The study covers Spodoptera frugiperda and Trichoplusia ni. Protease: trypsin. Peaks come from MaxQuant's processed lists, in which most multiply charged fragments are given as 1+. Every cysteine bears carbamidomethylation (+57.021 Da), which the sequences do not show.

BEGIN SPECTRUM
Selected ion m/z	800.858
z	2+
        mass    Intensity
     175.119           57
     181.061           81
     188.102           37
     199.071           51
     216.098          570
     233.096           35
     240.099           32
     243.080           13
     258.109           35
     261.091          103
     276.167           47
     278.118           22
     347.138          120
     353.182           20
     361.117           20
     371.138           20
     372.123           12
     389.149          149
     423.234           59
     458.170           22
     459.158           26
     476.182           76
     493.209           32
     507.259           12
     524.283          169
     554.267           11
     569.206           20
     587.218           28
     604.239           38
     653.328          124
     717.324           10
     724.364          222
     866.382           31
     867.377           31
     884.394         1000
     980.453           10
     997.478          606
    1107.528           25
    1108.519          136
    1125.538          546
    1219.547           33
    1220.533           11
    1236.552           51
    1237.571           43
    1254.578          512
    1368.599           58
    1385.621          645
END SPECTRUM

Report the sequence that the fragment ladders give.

The precursor at m/z 800.858, charge 2+, has a neutral mass of 1599.701 Da.

y ions: C-terminus first, starting mass water plus a proton (19.018):
y1 175.119: +156.101 = R
y2 276.167: +101.048 = T
y3 423.234: +147.067 = F
y4 524.283: +101.049 = T
y5 653.328: +129.045 = E
y6 724.364: +71.036 = A
y7 884.394: +160.030 = C(+57.02)
y8 997.478: +113.084 = L/I
y9 1125.538: +128.060 = Q
y10 1254.578: +129.040 = E
y11 1385.621: +131.043 = M
Gap between the last y ion and the whole peptide (MH+): 215.09 = a gap that fits N + T, or Q + S (order open)

b ladder from the N-terminus, baseline proton = 1.007:
b2 216.098: +215.091 = a gap that fits N + T, or Q + S (order open)
b3 347.138: +131.040 = M
b4 476.182: +129.044 = E
b5 604.239: +128.057 = Q
b6 717.324: +113.085 = L/I

So far the sequence reads <215.091>MEQLCAETFTR, with masses in place of the unread parts. Each L may be isoleucine.

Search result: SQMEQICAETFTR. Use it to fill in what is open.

- SQ: calculated 215.091, observed 215.091
Total: 1599.702 Da calculated, 1599.701 Da from the precursor.

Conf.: confident, 99%
Fragment ions: 175.119 = y1, 188.102 = a2, 199.071 = b2-NH3, 216.098 = b2, 233.096 = internal ME-CO, 240.099 = internal EQ-H2O, 243.080 = internal ME-H2O, 258.109 = internal EQ, 261.091 = internal ME, 276.167 = y2, 347.138 = b3, 361.117 = internal CAE, 371.138 = internal QME-H2O, 389.149 = internal QME, 423.234 = y3, 458.170 = b4-H2O, 459.158 = b4-NH3, 476.182 = b4, 507.259 = y4-NH3, 524.283 = y4, 554.267 = y9-H2O^2, 587.218 = b5-NH3, 604.239 = b5, 653.328 = y5, 717.324 = b6, 724.364 = y6, 866.382 = y7-H2O, 884.394 = y7, 980.453 = y8-NH3, 997.478 = y8, 1107.528 = y9-H2O, 1108.519 = y9-NH3, 1125.538 = y9, 1254.578 = y10, 1368.599 = y11-NH3, 1385.621 = y11